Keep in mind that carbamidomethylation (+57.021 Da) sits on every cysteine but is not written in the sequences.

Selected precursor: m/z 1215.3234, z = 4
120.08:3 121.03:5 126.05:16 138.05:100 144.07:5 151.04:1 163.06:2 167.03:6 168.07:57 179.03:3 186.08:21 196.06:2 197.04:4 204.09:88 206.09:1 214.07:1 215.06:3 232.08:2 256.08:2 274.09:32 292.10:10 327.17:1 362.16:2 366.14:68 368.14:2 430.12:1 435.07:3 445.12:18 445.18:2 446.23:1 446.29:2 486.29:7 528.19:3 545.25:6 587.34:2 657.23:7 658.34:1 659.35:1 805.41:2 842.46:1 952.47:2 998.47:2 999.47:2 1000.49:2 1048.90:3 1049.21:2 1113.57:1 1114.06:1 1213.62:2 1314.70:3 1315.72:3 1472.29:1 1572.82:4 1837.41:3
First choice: unknown

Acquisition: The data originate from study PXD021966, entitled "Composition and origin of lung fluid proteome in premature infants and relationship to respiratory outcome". The sample derives from Homo sapiens. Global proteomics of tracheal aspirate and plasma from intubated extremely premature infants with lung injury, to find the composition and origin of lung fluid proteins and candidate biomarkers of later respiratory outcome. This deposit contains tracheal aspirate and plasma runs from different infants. The sample: material: blood plasma; clinical group: intubated premature infant with lung injury. The enzyme used for digestion was trypsin. Instrument used: Q Exactive. Fragmentation used: HCD.